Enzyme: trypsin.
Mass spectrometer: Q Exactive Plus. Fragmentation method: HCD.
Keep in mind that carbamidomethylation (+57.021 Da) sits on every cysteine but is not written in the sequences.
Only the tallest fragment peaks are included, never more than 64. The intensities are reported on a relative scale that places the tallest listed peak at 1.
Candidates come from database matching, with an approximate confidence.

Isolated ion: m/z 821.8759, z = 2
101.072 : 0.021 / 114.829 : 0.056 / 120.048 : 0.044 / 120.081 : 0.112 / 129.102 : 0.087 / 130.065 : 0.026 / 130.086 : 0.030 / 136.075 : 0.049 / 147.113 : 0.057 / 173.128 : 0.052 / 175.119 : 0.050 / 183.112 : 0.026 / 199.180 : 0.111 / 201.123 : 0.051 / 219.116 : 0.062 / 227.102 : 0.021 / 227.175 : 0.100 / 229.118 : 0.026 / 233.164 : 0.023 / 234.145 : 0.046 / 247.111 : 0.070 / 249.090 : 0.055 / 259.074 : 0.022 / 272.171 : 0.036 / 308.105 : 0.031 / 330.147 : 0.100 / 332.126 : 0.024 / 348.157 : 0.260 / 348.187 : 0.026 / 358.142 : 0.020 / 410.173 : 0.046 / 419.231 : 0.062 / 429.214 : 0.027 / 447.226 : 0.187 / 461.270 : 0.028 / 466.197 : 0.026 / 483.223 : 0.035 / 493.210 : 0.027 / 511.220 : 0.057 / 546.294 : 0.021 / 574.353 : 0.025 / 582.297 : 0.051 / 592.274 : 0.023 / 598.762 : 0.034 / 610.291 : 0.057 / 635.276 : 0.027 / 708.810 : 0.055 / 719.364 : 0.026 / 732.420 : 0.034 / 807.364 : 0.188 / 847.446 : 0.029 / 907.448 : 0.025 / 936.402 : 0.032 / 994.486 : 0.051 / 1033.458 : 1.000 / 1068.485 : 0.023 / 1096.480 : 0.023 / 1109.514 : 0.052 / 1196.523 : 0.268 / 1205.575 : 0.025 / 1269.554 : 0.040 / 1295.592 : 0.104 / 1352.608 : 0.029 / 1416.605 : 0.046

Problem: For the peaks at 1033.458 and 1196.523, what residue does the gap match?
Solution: The distance between the peaks is 163.065, which fits the residue mass of tyrosine (Y), 163.063.

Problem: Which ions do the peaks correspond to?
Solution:
m/z 175.119: y1 +R
m/z 272.171: y2 +P
m/z 807.364: y6
m/z 936.402: y7 +E
m/z 1033.458: y8 +P
m/z 1196.523: y9 +Y
m/z 598.762: y9^2+
m/z 1295.592: y10 +V
m/z 201.123: b2 +VT
m/z 348.157: b3 +M[+15.9949]
m/z 447.226: b4 +V
m/z 610.291: b5 +Y
m/z 183.112: b2-H2O
m/z 330.147: b3-H2O
m/z 429.214: b4-H2O
m/z 546.294: b5-CH4SO
m/z 592.274: b5-H2O
m/z 173.128: a2
m/z 419.231: a4
m/z 582.297: a5
m/z 219.116: M[+15.9949]V-CO internal
m/z 227.102: PE internal
m/z 247.111: M[+15.9949]V internal
m/z 249.090: TM[+15.9949] internal
m/z 308.105: FC internal
m/z 410.173: M[+15.9949]VY internal
m/z 511.220: TM[+15.9949]VY internal
m/z 120.081: F immonium
m/z 136.075: Y immonium

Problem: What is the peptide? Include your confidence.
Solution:
- VTM[+15.9949]VYPEPFCMPR | 99%